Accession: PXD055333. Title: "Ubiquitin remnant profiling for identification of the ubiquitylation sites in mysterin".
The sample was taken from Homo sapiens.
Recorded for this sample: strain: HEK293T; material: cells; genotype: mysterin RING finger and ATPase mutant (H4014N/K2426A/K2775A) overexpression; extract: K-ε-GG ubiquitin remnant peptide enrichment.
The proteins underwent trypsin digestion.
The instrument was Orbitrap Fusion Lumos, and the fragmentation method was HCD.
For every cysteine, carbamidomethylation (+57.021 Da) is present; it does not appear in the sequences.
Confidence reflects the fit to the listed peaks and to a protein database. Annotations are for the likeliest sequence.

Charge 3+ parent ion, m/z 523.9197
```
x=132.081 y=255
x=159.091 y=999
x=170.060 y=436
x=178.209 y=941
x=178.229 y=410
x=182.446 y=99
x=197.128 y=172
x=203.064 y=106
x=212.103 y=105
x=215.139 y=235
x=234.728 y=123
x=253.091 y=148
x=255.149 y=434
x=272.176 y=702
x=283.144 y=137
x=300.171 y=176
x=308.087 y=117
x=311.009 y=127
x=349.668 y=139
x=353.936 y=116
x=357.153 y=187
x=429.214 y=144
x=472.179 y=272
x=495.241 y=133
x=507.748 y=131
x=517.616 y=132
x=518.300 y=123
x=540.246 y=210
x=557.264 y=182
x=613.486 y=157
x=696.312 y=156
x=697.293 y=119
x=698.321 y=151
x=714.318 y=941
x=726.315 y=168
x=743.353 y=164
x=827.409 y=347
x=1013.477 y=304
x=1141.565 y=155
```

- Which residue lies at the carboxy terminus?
  Serine (S).

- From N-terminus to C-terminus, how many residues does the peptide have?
  11 residues long.

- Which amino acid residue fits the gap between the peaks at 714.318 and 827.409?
  For a gap of 113.091, the match is leucine or isoleucine (L/I), with residue mass 113.084.

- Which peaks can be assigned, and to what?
  - y3, 357.153
- y4, 472.179
- y5, 714.318
- y6, 827.409
- y7, 1013.477
- b2, 300.171
- b3, 429.214
- b5, 743.353
- y2-NH3, 203.064
- y5-H2O, 696.312
- y5-NH3, 697.293
- b4-NH3, 540.246
- a2, 272.176
- immonium W, 159.091

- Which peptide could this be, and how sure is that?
  WIEQWIK[+114.0429]DHNS
Assignment confidence: secure, 99%
Could also be: none found

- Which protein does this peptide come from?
  Adenylate kinase isoenzyme 6 (AK6, Q9Y3D8), residues 162 to 172.

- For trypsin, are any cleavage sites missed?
  No, none.

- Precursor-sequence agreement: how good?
  The error is +0.1 ppm, given a calculated m/z of 523.9197.